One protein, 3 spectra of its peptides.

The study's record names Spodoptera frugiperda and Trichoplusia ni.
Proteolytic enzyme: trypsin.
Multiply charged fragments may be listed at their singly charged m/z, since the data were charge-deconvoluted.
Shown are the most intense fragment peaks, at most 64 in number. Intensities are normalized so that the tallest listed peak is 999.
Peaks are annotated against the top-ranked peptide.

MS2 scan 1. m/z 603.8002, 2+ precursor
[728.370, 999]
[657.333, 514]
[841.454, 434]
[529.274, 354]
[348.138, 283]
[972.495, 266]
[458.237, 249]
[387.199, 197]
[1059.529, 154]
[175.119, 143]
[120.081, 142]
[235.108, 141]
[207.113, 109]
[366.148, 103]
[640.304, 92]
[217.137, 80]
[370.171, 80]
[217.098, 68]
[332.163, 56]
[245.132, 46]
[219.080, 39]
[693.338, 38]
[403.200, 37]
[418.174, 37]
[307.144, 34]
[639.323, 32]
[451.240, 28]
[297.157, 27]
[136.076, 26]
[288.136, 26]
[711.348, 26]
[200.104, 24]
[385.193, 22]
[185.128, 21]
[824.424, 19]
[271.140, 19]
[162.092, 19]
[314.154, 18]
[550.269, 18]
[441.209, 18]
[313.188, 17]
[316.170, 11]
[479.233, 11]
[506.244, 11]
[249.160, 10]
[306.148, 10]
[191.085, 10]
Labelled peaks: 175.119 y1 +R, 387.199 y3 +PD, 458.237 y4 +A, 529.274 y5 +A, 657.333 y6 +Q, 728.370 y7 +A, 841.454 y8 +L, 972.495 y9 +M, 1059.529 y10 +S, 235.108 b2 +FS, 366.148 b3 +M, 479.233 b4 +L, 550.269 b5 +A, 370.171 y3-NH3, 441.209 y4-NH3, 639.323 y6-H2O, 640.304 y6-NH3, 711.348 y7-NH3, 824.424 y8-NH3, 217.098 b2-H2O, 348.138 b3-H2O, 207.113 a2, 451.240 a4, 185.128 int LA, 191.085 int SM-CO, 200.104 int AQ, 217.137 int ML-CO, 219.080 int SM, 245.132 int ML, 271.140 int AQA, 313.188 int LAQ, 314.154 int SML-H2O, 316.170 int MLA, 332.163 int SML, 403.200 int SMLA, 120.081 F immonium
Sequences that fit:
1. FSMLAQAAPDR 0.99

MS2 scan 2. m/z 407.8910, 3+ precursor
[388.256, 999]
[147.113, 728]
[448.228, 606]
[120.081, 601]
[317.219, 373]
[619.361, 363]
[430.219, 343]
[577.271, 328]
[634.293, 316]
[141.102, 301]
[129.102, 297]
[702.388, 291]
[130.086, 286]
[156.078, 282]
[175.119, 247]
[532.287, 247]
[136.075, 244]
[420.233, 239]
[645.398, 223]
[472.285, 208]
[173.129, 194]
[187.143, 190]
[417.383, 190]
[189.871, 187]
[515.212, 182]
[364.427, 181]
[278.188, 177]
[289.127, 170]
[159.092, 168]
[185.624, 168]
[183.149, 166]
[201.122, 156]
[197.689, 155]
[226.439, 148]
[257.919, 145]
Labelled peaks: 147.113 y1 +K, 317.219 y3 +GL, 388.256 y4 +A, 645.398 y7 +GSL, 448.228 b4, 577.271 b5 +E, 634.293 b6 +G, 129.102 y1-H2O, 130.086 y1-NH3, 430.219 b4-H2O, 420.233 a4, 173.129 int SL-CO, 201.122 int SL, 120.081 F immonium
Sequences that fit:
1. RFGSEGSLAGLK 0.99

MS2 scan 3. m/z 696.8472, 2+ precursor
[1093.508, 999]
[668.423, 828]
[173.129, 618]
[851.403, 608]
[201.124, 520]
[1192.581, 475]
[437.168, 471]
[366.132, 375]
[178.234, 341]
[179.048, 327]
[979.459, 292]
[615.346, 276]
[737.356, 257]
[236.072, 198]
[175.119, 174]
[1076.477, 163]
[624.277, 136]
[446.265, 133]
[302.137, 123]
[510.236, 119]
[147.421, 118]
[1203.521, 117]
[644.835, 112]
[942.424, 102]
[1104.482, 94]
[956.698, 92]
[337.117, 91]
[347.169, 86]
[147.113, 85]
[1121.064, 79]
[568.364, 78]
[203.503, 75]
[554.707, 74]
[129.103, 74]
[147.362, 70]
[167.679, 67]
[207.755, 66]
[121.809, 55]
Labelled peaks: 175.119 y1 +R, 347.169 y3 +GD, 510.236 y4 +Y, 624.277 y5 +N, 737.356 y6 +L, 851.403 y7 +N, 979.459 y8 +Q, 1093.508 y9 +N, 1192.581 y10 +V, 201.124 b2 +SL, 1076.477 y9-NH3, 173.129 a2
Sequences that fit:
1. SLVNQNLNYGDR 0.99

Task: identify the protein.
Chromatin target of PRMT1 protein-like (LOC113501907, A0A7E5WEB1, Trichoplusia ni).

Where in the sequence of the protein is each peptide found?
FSMLAQAAPDR (20-30), SLVNQNLNYGDR (39-50), RFGSEGSLAGLK (82-93).

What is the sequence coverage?
covered=35; length=261 residues; coverage=13%